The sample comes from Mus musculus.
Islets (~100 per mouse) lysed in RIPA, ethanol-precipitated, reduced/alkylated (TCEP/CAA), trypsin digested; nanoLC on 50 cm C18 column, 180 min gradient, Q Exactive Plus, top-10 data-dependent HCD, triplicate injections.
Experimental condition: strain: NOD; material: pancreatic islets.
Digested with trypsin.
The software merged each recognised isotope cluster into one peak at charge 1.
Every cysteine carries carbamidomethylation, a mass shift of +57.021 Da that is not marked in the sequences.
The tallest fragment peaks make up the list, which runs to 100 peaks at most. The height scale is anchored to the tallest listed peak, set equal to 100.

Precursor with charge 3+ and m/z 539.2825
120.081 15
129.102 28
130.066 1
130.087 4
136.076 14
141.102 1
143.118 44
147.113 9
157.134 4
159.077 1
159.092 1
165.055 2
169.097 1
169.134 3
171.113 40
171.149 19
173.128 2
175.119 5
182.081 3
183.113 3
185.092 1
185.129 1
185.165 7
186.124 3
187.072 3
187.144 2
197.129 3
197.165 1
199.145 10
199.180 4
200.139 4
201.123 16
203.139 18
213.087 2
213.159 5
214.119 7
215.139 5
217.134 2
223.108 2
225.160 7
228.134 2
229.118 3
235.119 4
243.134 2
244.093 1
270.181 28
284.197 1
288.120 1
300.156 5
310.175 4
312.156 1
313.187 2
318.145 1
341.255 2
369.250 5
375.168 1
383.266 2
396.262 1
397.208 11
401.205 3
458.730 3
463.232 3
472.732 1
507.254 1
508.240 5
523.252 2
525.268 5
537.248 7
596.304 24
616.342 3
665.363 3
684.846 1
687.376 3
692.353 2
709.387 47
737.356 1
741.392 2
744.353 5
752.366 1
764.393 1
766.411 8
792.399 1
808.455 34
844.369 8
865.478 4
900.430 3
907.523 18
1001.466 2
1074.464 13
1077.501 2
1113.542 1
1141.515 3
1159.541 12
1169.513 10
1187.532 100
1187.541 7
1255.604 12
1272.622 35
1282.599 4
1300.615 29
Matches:
* LGETYKDHENIIIA: 99%
Mods: none
Calculated mass: 1614.8253 Da
Error: +0.2 ppm
Bond coverage: 8 of 13
Protein's organism: Mus musculus
Precursor neutral mass: 1614.826 Da
Peptide ends: one end was not made by the enzyme
Fragment ions:
136.076 immonium Y
143.118 a2
171.113 b2
185.129 y2-H2O
203.139 y2
288.120 internal-GET
300.156 b3
401.205 b4
472.732 b8(2+)
508.240 internal-TYKD
537.248 b9(2+)
1159.541 a10
1169.513 b10-H2O
1187.532 b10
1272.622 a11
1282.599 b11-H2O
1300.615 b11